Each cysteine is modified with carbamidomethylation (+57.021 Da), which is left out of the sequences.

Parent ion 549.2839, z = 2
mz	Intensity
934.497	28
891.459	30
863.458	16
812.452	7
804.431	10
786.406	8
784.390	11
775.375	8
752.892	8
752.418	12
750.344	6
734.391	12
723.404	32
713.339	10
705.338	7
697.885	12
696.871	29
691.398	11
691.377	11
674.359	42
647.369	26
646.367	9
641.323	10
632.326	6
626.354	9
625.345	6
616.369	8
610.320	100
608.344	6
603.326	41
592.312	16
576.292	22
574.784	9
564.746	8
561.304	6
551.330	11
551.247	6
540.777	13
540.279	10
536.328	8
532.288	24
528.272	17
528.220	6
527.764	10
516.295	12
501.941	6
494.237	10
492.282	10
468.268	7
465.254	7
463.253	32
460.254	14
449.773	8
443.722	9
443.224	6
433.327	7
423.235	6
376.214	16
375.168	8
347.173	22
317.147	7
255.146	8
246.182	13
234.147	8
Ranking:
1. YAS(-18.01)ALFSAASK: 85%
2. something else: 15%
PTMs: dehydration on S3
Monoisotopic mass: 1096.5553 Da
Mass error: -1.9 ppm
Share of listed intensity explained: 35%
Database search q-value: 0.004
Observed mass: 1096.553 Da
Peak assignments: 234.147 [y2+], 376.214 [y4+], 463.253 [y5+], 610.320 [y6+], 723.404 [y7+], 863.458 [y9+], 934.497 [y10+], 375.168 [b4+], 592.312 [y6-H2O+], 423.235 [y9-H2O++], 775.375 [b8-H2O+], 347.173 [a4+], 540.279 [p-H2O++], 540.777 [p-NH3++], 317.147 [internal SAAS]

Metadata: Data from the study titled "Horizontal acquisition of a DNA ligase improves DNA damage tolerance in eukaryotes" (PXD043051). Organism of origin: Adineta vaga. The sample: material: whole animal soluble protein extract. Digestion of the proteins employed trypsin. Instrument: timsTOF Pro.